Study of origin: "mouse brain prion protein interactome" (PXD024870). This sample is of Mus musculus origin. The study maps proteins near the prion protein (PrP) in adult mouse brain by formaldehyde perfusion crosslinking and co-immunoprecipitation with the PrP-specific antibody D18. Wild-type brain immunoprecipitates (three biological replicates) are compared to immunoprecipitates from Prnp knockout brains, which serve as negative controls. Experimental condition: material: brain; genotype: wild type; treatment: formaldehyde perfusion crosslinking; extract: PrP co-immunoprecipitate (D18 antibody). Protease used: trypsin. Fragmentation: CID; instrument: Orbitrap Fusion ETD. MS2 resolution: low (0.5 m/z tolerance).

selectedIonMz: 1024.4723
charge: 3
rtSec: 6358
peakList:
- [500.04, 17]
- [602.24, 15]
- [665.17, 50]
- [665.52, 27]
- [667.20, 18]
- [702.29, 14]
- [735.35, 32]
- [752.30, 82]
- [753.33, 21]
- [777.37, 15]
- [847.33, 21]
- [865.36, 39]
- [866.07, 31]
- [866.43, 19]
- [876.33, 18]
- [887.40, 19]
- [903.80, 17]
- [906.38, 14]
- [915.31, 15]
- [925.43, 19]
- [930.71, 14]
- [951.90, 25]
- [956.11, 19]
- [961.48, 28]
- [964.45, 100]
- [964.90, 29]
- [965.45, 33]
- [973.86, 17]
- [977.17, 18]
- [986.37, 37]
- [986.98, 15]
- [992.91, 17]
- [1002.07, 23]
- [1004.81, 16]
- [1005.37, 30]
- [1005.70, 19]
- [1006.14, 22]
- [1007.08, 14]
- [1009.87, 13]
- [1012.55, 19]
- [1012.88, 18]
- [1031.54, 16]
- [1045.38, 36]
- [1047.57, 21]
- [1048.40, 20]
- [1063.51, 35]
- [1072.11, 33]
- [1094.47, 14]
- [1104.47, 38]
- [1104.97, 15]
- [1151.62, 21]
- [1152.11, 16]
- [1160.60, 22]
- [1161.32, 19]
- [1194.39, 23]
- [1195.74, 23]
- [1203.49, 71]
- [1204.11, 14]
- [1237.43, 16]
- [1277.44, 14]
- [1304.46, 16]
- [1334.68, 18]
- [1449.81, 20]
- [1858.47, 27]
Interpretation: TLYDAELSQMQ[Deamidated]SHISDTSVVLSM[Oxidation]DNNR (40%) / TLYDAELSQ[Deamidated]MQSHISDTSVVLSM[Oxidation]DNNR (35%)
Too few site-determining ions to place the modification firmly.
Measured neutral mass: 3070.395 Da
Peaks accounted for, assuming the first: {"y(8)": 964.45, "y(6)": 752.30, "y(5)": 665.17, "y(7)": 865.36, "b(20)²⁺": 1104.47, "y(9)": 1063.51, "b(18)²⁺": 1005.37, "b(17)²⁺": 961.48, "b(21)²⁺": 1160.60, "b(21)-H2O²⁺": 1151.62, "y(7)-H2O": 847.33, "b(23)²⁺": 1277.44, "b(22)²⁺": 1204.11}